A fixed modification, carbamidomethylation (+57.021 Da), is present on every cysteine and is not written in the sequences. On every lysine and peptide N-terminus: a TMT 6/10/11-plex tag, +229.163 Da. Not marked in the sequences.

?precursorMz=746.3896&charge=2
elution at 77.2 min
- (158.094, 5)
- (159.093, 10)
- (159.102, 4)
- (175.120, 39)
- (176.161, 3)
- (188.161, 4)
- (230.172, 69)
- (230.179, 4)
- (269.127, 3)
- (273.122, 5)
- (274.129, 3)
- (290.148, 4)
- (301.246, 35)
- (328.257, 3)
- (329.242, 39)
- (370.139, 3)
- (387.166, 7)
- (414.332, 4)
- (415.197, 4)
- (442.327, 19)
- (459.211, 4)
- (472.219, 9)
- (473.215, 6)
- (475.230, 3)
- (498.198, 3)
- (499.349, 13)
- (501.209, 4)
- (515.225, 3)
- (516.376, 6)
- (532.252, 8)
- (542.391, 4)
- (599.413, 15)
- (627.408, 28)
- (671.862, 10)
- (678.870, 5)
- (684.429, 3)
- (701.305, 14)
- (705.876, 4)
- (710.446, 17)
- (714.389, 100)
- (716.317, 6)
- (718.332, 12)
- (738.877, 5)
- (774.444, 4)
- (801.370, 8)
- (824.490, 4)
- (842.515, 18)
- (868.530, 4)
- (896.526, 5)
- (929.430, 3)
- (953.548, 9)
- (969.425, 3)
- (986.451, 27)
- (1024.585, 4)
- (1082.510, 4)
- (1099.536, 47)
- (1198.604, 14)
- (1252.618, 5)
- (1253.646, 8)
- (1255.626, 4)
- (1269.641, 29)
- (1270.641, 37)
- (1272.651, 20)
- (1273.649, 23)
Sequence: VLGQM(ox)WGANDR (near certain)
Theoretical neutral mass: 1490.7503 Da; Intensity explained: 67%; Cleavages seen: 9 of 10; From protein: Flagellar hook protein FlgE (Dhaf_4124, B8FTP1); Residues: 135-145; Organism: Desulfitobacterium hafniense; Measured neutral mass: 1490.765 Da
Fragment matches:
y1-NH3 158.094
imm(W) 159.093
y1 175.120
whole tag 230.172
y2-NH3 273.122
y2 290.148
a1 301.246
b1 329.242
y3-NH3 387.166
a2 414.332
b2 442.327
y4 475.230
b3 499.349
y5-NH3 515.225
y5 532.252
a4 599.413
b4 627.408
y6-NH3 701.305
b5-CH4SO 710.446
parent-CH4SO(2+) 714.389
y6 718.332
b5 774.444
y7-CH4SO 801.370
b6-CH4SO 896.526
y8-CH4SO 929.430
b7-CH4SO 953.548
y9-CH4SO 986.451
b8-CH4SO 1024.585
y10-CH4SO 1099.536

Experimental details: The biological source of the sample is Desulfitobacterium hafniense DCB-2. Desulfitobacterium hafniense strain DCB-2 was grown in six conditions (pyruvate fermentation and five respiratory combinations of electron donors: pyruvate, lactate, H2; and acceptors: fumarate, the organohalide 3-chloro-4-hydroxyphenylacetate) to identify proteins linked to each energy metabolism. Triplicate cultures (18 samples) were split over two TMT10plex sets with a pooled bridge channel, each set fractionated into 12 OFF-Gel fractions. Sample details: strain: DCB-2; material: cells; extract: OFF-Gel peptide fraction; fraction: 06. The protease here was trypsin. Which instrument and fragmentation? Orbitrap Fusion Lumos and HCD.